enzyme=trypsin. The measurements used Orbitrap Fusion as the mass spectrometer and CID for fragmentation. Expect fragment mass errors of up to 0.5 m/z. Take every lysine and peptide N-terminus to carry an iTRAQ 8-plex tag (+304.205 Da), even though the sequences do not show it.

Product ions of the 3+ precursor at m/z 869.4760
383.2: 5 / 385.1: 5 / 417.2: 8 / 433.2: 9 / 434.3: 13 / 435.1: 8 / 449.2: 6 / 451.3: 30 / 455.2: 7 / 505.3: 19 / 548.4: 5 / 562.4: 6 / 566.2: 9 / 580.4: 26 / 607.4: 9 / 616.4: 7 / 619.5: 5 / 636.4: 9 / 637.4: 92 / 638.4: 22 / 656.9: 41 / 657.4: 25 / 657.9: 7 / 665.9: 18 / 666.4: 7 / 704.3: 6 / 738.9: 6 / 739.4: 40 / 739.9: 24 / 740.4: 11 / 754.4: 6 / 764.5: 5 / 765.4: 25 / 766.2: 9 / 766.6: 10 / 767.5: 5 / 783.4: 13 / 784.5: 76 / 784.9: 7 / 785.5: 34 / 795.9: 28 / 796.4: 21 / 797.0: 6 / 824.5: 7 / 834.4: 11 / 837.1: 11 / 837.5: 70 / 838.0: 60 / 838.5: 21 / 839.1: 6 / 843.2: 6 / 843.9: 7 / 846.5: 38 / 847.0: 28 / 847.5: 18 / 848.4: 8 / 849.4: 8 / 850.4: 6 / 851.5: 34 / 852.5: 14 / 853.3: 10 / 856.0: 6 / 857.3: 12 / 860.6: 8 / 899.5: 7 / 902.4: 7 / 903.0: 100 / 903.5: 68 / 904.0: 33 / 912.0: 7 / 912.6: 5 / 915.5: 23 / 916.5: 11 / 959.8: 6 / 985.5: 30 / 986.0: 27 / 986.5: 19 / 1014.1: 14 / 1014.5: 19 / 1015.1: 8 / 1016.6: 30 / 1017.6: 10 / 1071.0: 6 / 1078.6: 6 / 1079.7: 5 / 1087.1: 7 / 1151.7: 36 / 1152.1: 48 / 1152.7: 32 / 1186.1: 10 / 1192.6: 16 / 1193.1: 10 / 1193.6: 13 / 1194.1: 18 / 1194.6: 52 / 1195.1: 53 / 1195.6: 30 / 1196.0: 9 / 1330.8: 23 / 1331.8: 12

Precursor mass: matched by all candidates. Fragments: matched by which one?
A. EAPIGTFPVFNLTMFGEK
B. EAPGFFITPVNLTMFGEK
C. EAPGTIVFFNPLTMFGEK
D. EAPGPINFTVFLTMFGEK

Option D. The number of matched b and y ions is 9 for A, 9 for B, 9 for C and 11 for D.

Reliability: secure
Explained peaks:
- 434.3: b_1+
- 451.3: y_1+
- 505.3: b_2+
- 562.4: y_2-H2O+
- 580.4: y_2+
- 607.4: b_9-H2O++
- 616.4: b_9++
- 637.4: y_3+
- 638.4: y_3+ isotope
- 656.9: b_10-H2O++
- 665.9: b_10++
- 738.9: y_10++
- 784.5: y_4+
- 795.9: b_12++
- 837.5: b_13-H2O++
- 846.5: b_13++
- 851.5: b_6-H2O+
- 852.5: b_6-H2O+ isotope
- 903.0: b_14-H2O++
- 912.0: b_14++
- 915.5: y_5+
- 916.5: y_5+ isotope
- 985.5: b_15++
- 1014.1: b_16++
- 1016.6: y_6+
- 1017.6: y_6+ isotope
- 1087.1: y_17++
- 1330.8: b_10+
- 1331.8: b_10+ isotope